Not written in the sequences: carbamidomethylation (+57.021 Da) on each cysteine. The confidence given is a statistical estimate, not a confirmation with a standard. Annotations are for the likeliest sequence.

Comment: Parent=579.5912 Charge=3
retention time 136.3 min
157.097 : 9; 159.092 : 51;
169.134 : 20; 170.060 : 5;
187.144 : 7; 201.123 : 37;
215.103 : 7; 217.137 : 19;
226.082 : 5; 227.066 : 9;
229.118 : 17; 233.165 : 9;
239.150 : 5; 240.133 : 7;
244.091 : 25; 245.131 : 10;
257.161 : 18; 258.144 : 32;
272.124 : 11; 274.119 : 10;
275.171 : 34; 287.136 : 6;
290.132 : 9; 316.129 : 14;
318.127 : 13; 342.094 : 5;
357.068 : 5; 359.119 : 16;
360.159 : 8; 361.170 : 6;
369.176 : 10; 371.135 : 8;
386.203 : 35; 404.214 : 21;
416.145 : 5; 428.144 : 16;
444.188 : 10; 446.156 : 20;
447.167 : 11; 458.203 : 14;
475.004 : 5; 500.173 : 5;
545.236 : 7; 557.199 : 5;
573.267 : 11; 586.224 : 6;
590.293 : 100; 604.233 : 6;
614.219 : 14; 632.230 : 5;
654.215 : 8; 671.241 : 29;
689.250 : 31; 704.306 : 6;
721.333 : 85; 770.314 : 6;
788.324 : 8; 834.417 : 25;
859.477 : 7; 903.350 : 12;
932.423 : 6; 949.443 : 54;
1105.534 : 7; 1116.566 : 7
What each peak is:
157.097,int(GV)
159.092,Imm-W
201.123,int(DL-CO)
215.103,int(VD)
217.137,int(LM-CO)
226.082,b(2)-H2O
227.066,b(2)-NH3
229.118,int(DL)
244.091,b(2)
245.131,int(LM)
257.161,y(2)-H2O
258.144,y(2)-NH3
272.124,int(GVD)
274.119,int(SW)
275.171,y(2)
287.136,y(4)-NH3++
290.132,int(MW-CO)
316.129,int(WE)
318.127,int(MW)
342.094,b(3)-NH3
359.119,b(3)
360.159,int(DLM)
361.170,y(5)++
386.203,y(3)-H2O
404.214,y(3)
428.144,b(4)-H2O
444.188,int(WEQ)
446.156,b(4)
447.167,int(MWE)
458.203,int(WGVD)
573.267,y(4)-NH3
590.293,y(4)
604.233,a(5)
614.219,b(5)-H2O
632.230,b(5)
671.241,b(6)-H2O
689.250,b(6)
704.306,y(5)-NH3
721.333,y(5)
770.314,b(7)-H2O
788.324,b(7)
834.417,y(6)
903.350,b(8)
932.423,y(7)-NH3
949.443,y(7)
1105.534,y(9)
What it could be:
* DQDSWGVDLMWEQK (very high, 99%)
Modifications: none
Molecular formula: C76H109N19O26S
Theoretical neutral mass: 1735.7512 Da
Share of listed intensity explained: 87%
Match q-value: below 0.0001
Species: Aquifex aeolicus
Neutral mass: 1735.752 Da
Stretches of unproven order: D1-Q2, Q13-K14

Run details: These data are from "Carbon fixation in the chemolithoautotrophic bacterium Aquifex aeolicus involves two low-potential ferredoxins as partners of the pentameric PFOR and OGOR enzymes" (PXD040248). Sampled organism(s): Aquifex aeolicus. Recorded for this sample: strain: VF5; material: cells; medium: SME mineral medium with thiosulfate under H2/CO2; time: late exponential phase; extract: total protein extract (5% SDS), S-Trap digestion. Protein digestion was performed with trypsin. Recorded with HCD fragmentation (instrument: Q Exactive).